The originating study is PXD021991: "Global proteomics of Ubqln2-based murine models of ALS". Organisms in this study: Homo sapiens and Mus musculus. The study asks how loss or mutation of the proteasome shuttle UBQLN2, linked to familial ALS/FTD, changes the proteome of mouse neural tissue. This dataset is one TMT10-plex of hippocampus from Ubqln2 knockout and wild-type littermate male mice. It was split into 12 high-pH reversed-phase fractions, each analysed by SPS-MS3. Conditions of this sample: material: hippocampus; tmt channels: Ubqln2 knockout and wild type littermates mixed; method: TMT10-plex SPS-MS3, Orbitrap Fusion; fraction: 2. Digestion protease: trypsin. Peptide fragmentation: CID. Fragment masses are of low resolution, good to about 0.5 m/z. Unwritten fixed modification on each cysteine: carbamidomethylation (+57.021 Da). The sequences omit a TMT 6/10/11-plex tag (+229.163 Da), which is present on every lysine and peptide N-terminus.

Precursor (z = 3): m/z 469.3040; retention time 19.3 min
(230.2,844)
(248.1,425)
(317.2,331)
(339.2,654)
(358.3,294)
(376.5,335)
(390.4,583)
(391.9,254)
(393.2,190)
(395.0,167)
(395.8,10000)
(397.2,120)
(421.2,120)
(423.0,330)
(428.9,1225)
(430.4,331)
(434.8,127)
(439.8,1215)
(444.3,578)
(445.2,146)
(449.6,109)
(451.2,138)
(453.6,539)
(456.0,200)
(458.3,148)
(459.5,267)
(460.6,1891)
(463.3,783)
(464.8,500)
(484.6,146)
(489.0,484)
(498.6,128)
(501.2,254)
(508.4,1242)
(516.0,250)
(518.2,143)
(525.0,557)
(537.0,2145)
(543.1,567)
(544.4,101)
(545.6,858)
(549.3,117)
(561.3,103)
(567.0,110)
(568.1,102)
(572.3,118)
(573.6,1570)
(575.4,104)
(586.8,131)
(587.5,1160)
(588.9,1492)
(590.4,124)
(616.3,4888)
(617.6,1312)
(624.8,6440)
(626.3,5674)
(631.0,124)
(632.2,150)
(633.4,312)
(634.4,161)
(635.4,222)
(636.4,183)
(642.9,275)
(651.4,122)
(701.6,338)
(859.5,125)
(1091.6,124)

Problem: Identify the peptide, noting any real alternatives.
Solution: SLADGKK - 95%

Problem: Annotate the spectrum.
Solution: 395.8 = y3++ | 453.6 = y4++ | 489.0 = y5++ | 545.6 = y6++ | 317.2 = b1 | 430.4 = b2 | 501.2 = b3 | 616.3 = b4 | 516.0 = b6++ | 444.3 = y4-H2O++

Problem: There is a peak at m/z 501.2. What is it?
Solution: For m/z 501.2, the assignment is b3: the first 3 residues (SLA), charge 1+.

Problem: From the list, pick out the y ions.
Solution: y3, y4, y5 and y6.